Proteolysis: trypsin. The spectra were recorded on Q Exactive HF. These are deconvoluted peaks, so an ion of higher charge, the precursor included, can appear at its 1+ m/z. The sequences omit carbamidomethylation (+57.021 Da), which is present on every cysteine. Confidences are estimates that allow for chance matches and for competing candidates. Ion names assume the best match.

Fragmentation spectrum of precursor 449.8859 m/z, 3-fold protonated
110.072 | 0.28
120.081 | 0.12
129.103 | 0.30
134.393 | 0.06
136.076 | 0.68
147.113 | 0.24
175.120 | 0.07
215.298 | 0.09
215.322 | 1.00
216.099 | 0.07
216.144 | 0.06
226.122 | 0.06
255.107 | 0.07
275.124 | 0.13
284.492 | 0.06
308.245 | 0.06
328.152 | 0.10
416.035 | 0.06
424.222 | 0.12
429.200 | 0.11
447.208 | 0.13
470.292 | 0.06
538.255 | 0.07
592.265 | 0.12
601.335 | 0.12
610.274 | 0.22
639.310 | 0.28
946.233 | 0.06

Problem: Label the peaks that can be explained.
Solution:
* 110.07 = immonium H
* 129.10 = y1-H2O
* 136.08 = immonium Y
* 147.11 = y1
* 216.10 = internal TN
* 275.12 = b2
* 328.15 = b3-H2O
* 424.22 = y3
* 429.20 = b4-H2O
* 447.21 = b4
* 538.26 = y4
* 592.27 = b5-H2O
* 610.27 = b5
* 639.31 = y5

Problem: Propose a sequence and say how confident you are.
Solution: {"HHATYVTNYNK": "secure"}

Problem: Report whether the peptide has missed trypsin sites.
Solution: No.